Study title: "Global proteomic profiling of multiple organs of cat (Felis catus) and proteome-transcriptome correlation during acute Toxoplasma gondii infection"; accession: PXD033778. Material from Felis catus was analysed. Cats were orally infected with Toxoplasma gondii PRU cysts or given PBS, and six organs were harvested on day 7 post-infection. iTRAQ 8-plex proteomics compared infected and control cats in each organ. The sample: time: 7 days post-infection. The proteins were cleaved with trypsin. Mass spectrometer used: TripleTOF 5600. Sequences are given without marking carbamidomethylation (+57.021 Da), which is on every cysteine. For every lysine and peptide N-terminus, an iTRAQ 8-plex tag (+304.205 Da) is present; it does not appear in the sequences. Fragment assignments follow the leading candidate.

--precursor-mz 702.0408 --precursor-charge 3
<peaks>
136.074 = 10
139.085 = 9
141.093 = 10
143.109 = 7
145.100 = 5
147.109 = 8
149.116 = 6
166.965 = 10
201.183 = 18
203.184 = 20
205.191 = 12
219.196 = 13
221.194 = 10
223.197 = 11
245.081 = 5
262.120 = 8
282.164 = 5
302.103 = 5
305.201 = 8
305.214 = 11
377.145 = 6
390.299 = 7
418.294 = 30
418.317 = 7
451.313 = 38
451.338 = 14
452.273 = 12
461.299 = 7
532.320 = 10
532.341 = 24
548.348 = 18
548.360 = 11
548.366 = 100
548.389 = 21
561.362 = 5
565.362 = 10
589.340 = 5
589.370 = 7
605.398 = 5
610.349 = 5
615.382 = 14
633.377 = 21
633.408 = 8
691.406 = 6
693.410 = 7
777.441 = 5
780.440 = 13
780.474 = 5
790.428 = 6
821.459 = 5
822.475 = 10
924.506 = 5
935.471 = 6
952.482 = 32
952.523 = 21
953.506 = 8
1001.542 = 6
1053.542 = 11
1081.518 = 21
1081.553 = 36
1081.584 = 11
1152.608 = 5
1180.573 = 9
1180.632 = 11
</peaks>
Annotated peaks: 451.313 = y1 +K | 548.366 = y2 +P | 777.441 = y4 +ND | 924.506 = y5 +F | 1152.608 = y7 +EV | 418.294 = b1 +L | 532.341 = b2 +N | 633.377 = b3 +T | 780.440 = b4 +F | 952.482 = b6 +GD | 1081.553 = b7 +E | 1180.632 = b8 +V | 615.382 = b3-H2O | 935.471 = b6-NH3 | 390.299 = a1 | 605.398 = a3 | 1053.542 = a7 | 377.145 = internal FND
Likeliest peptide: LNTFGDEVFNDPK, probability 99%
PTMs: only the fixed ones | Chemical formula: C81[13C]14H146N22[15N]2O29 | Calculated mass: 2103.1098 Da | Precursor mass error: -4.4 ppm | Backbone bonds with an ion: 10 of 12 | Observed mass: 2103.101 Da